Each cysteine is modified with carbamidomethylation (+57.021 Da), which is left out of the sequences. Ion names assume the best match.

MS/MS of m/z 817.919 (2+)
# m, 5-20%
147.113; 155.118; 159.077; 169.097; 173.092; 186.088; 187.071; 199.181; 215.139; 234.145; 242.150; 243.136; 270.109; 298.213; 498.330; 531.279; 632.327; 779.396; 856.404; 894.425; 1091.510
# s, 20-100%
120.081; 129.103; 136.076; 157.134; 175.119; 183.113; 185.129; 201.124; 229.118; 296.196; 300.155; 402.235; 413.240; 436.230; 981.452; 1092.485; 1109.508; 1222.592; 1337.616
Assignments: imm. F 120.08, y1-H2O 129.10, y1 147.11, a2 157.13, AS internal 159.08, PA internal 169.10, b2 185.13, ID-CO internal 201.12, ID internal 229.12, y2 234.15, IQ internal 242.15, b3 298.21, AID internal 300.16, y4 402.24, b4 413.24, y5 531.28, y6 632.33, y7 779.40, y8 894.43, y9 981.45, y10-H2O 1091.51, y10-NH3 1092.49, y10 1109.51, y11 1222.59, y12 1337.62
Shortlist:
  LAIDIQSDFTEPASK | 99%
Formula: C72H115N17O26
Share of listed intensity explained: 74%
Source protein: histidine kinase (MXAN_3606, Q1D6C9)
Location: 577-591
Species: Myxococcus xanthus

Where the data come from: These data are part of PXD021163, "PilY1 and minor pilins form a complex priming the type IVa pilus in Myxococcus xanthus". The sample derives from Myxococcus xanthus DK 1622. Conditions of this sample: strain: DK1622 derivative. For digestion, trypsin was used. These spectra were measured on Q Exactive.